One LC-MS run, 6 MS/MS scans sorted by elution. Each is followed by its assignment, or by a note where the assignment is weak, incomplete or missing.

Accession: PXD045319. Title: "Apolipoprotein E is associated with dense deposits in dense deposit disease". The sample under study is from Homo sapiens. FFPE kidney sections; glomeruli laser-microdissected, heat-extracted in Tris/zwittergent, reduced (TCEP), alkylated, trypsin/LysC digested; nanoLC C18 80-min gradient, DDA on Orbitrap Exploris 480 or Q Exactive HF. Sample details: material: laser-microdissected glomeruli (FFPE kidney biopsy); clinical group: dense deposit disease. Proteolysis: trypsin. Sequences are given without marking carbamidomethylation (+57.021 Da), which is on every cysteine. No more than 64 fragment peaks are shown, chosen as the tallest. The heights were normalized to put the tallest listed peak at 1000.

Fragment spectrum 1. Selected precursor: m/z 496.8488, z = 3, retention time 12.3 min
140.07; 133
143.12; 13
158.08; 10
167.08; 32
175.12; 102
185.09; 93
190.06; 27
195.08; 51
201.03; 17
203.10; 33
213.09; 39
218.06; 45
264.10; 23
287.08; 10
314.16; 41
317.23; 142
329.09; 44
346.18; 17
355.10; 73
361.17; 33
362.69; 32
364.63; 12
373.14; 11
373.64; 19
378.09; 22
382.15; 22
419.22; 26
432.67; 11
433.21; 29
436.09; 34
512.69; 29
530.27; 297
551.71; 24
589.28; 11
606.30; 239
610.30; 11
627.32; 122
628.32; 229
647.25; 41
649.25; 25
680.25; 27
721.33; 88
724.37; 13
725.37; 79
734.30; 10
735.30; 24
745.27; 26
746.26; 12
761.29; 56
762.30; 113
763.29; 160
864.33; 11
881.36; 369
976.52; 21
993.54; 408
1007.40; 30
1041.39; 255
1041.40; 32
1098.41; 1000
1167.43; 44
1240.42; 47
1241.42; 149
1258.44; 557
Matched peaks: 175.12 [y1], 190.06 [int(CG-CO)], 203.10 [a2], 213.09 [b2-H2O], 218.06 [int(CG)], 317.23 [y2], 361.17 [y5++], 378.09 [int(CGC)], 432.67 [y6-NH3++], 436.09 [int(CCD)], 512.69 [y7-NH3++], 589.28 [y4-NH3], 606.30 [y4], 680.25 [y10++], 721.33 [y5], 864.33 [y6-NH3], 881.36 [y6], 1041.39 [y7], 1098.41 [y8], 1240.42 [y9-H2O], 1241.42 [y9-NH3], 1258.44 [y9]
Possible identities:
* ETCGCCDCEK[Methyl]R: 90%

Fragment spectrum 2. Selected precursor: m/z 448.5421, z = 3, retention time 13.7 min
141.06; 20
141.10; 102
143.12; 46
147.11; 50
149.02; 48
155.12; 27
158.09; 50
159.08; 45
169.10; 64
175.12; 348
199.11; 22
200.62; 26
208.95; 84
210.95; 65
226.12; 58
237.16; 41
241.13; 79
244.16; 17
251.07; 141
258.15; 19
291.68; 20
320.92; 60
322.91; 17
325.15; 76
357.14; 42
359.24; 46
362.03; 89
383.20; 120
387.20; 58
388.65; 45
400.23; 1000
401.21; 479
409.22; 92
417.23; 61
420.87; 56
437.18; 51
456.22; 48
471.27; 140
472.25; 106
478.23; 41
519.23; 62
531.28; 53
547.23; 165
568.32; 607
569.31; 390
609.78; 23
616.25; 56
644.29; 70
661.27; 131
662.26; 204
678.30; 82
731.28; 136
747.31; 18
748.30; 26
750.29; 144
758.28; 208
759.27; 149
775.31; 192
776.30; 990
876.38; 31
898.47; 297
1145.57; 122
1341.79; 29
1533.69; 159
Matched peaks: 141.10 [int(PA-CO)], 158.09 [y1-NH3], 169.10 [int(PA)], 175.12 [y1], 200.62 [y3++], 226.12 [int(PQ)], 241.13 [b2-NH3], 258.15 [b2], 383.20 [y3-NH3], 387.20 [b3], 388.65 [b6++], 400.23 [y3], 437.18 [b7++], 471.27 [y4], 519.23 [a4], 547.23 [b4], 568.32 [y5], 662.26 [b5], 748.30 [a6], 758.28 [b6-H2O], 759.27 [b6-NH3], 776.30 [b6]
Possible identities:
* TRECN[Deamidated]NPAPQR: 60%
* TRECNN[Deamidated]PAPQR: 35%

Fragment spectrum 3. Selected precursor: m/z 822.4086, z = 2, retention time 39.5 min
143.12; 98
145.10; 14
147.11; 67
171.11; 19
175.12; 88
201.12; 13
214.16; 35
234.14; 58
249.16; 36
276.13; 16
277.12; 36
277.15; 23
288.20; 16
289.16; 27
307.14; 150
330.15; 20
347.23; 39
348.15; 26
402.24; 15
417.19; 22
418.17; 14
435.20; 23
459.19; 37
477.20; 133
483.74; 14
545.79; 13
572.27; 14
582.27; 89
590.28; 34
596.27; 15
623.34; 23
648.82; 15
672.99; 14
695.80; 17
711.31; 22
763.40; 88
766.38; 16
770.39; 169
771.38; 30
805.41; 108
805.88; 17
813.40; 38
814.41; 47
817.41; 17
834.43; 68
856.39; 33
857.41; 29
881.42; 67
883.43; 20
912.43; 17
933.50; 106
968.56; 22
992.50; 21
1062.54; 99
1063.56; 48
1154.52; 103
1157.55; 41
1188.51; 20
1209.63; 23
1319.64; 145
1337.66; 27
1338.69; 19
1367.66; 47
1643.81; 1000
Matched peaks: 147.11 [y1], 249.16 [a2], 277.15 [b2], 307.14 [y2], 417.19 [y3-H2O], 418.17 [y3-NH3], 435.20 [y3], 582.27 [y4], 648.82 [y11++], 711.31 [y5], 763.40 [b7], 813.40 [precursor-H2O++], 817.41 [b8-NH3], 834.43 [b8], 881.42 [y7], 933.50 [b9], 1062.54 [b10], 1154.52 [y10], 1209.63 [b11], 1337.66 [b12], 1367.66 [y12], 1643.81 [precursor]
Possible identities:
* LYAK[Methyl]TGDAVEFQCK: 90%

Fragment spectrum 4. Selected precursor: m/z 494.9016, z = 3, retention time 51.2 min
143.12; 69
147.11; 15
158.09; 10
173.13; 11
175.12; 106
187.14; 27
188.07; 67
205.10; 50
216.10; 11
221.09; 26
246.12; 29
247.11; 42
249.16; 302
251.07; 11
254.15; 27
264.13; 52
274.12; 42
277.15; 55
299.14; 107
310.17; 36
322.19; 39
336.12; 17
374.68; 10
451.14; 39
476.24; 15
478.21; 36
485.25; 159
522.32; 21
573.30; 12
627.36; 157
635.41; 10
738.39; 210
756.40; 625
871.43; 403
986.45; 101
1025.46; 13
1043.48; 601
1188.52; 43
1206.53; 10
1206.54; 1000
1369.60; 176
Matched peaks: 158.09 [y1-NH3], 175.12 [y1], 221.09 [int(YG)], 249.16 [a2], 277.15 [b2], 322.19 [y2], 336.12 [int(YGD)], 451.14 [int(YGDD)], 485.25 [y3], 627.36 [y4], 738.39 [y5-H2O], 756.40 [y5], 871.43 [y6], 986.45 [y7], 1025.46 [y8-H2O], 1043.48 [y8], 1188.52 [y9-H2O], 1206.54 [y9], 1369.60 [y10]
Possible identities:
* LYYGDDEK[Methyl]YFR: 90%

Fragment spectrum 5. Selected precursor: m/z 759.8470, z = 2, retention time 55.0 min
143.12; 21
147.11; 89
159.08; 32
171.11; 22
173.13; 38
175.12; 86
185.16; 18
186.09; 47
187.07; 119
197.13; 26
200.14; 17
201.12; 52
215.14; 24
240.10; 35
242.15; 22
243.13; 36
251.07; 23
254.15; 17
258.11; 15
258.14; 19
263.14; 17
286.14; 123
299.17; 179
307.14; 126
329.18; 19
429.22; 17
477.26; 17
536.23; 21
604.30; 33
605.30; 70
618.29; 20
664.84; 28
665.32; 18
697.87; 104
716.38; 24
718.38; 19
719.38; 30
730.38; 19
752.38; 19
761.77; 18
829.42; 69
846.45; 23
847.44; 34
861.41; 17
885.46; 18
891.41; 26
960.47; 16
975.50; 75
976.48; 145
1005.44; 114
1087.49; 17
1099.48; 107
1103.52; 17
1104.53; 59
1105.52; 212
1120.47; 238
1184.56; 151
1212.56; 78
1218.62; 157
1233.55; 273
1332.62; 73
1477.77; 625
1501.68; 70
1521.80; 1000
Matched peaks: 147.11 [y1], 159.08 [a2], 187.07 [b2], 258.14 [a3], 286.14 [b3], 307.14 [y2], 329.18 [int(TGGI)], 477.26 [y4], 536.23 [b5], 618.29 [y6-NH3], 1120.47 [y10], 1184.56 [a12], 1212.56 [b12], 1233.55 [y11], 1332.62 [y12]
Possible identities:
* GEVLDNSFTGGICK with a sodium ion in place of a proton (+21.982 Da); the site is not settled: 90%

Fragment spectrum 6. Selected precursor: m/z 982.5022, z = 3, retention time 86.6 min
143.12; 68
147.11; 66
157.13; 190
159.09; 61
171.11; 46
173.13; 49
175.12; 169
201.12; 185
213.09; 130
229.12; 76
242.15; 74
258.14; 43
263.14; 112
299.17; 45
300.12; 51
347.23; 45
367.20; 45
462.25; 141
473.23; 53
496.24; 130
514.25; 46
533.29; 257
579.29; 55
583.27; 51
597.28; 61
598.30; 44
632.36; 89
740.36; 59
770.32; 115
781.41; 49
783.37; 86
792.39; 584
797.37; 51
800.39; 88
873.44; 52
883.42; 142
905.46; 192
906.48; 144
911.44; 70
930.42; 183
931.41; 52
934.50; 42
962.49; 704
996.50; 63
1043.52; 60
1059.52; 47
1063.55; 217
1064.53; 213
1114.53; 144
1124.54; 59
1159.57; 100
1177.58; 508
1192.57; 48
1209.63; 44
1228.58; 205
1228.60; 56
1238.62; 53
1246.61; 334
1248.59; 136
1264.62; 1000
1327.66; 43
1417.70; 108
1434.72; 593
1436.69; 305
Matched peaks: 143.12 [int(GI-CO)], 147.11 [y1], 157.13 [a2], 159.09 [immonium W], 171.11 [int(GI)], 173.13 [int(SL-CO)], 201.12 [int(SL)], 213.09 [int(PD)], 242.15 [int(IQ)], 258.14 [y5-H2O++], 299.17 [int(IQG)], 300.12 [int(PDS)], 347.23 [y3], 462.25 [y4], 473.23 [y9-NH3++], 514.25 [int(PDSLT)], 533.29 [y5], 632.36 [y6], 781.41 [b8-H2O], 792.39 [y7], 905.46 [y8], 962.49 [y9], 1063.55 [y10], 1114.53 [b10], 1159.57 [y11-H2O], 1177.58 [y11], 1246.61 [y12-H2O], 1264.62 [y12], 1417.70 [y14-NH3], 1434.72 [y14]
Possible identities:
* ALPDSLTTWEIQGVGISNTGICVADTVK: 90%